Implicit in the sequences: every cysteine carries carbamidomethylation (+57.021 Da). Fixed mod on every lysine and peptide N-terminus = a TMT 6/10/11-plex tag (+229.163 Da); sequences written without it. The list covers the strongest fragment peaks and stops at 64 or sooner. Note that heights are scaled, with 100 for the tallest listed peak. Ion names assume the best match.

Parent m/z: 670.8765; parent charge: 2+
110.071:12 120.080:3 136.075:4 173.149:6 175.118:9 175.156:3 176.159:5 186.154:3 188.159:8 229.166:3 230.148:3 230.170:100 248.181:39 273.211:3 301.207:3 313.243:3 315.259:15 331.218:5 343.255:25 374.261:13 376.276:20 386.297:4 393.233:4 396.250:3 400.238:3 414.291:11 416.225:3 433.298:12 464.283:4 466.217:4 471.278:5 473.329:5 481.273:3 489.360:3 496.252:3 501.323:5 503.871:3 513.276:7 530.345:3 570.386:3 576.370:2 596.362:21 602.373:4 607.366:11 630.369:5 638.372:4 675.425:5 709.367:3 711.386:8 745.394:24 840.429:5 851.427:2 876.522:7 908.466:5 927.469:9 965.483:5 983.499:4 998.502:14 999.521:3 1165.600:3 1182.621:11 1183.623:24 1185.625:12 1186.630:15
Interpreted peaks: 376.276 y1 | 433.298 y2 | 596.362 y3 | 711.386 y4 | 840.429 y5 | 927.469 y6 | 998.502 y7 | 343.255 b1 | 414.291 b2 | 501.323 b3 | 630.369 b4 | 745.394 b5 | 908.466 b6 | 965.483 b7 | 315.259 a1 | 386.297 a2 | 473.329 a3 | 602.373 a4 | 136.075 immonium Y | 230.170 tag ion
Interpretation: LASEDYGK - 99%
Modifications: only the fixed ones
Formula: C54[13C]8H99N11[15N]2O19
Matched intensity: 52%
Bonds covered: 7 of 7
Neutral mass: 1339.738 Da
Peptide ends: one end was not made by the enzyme

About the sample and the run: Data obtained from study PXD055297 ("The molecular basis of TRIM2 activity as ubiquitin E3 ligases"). Species listed for the study: Homo sapiens and Mus musculus. Conditions of this sample: method: TMT isobaric labelling, high pH reversed-phase fractionation, nanoLC-MS/MS DDA; fraction: fraction 11. Enzyme: trypsin. The experiment used HCD for fragmentation.